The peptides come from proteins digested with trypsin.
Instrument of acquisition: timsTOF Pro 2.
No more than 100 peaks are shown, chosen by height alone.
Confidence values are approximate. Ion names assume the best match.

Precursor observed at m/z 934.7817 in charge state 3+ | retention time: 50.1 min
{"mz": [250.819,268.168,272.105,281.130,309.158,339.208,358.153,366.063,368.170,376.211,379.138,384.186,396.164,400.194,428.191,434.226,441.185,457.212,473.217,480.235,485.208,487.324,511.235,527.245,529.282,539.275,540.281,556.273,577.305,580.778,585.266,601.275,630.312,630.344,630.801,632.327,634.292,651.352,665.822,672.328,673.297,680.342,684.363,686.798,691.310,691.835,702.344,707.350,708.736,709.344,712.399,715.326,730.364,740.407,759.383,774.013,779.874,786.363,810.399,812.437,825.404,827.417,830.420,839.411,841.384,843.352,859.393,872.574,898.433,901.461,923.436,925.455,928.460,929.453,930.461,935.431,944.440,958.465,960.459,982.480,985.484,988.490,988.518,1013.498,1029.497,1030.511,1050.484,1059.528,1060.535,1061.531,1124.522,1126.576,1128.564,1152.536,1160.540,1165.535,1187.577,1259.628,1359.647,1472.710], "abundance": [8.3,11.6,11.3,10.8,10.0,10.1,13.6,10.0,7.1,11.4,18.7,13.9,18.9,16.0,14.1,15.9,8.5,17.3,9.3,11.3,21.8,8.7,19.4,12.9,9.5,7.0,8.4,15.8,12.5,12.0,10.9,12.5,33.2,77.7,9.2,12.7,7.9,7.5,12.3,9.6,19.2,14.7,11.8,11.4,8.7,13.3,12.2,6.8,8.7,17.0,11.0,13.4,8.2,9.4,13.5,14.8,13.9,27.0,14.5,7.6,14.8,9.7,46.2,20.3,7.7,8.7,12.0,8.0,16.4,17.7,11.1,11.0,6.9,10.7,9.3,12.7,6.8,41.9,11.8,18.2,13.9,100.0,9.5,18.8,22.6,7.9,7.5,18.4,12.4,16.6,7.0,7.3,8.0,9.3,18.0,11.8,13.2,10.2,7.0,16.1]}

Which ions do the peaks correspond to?
y4 (434.23) | y6 +PV (630.34) | y7 +E (759.38) | y8 +A (830.42) | y9 +A (901.46) | y10 +S (988.49) | y11 +A (1059.53) | y13 +GA (1187.58) | y18 (1472.71) | b7 (634.29) | b8 +G (691.31) | b10 +PA (859.39) | b11 +V (958.47) | b12 +A (1029.50) | b13 +M (1160.54) | b14 +V (1259.63) | b3-H2O (272.11) | b8-H2O (673.30) | b10-H2O (841.38) | y11 13C (1060.54)

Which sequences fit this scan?
* MSALSSGGPAVAMVAGGGGGGAASAAEPVAESK, 99%

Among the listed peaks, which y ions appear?
y4, y6, y7, y8, y9, y10, y11, y13 and y18.

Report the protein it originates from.
Large ribosomal subunit protein P2x (RPP2C, Q9LH85), residues 62 to 94.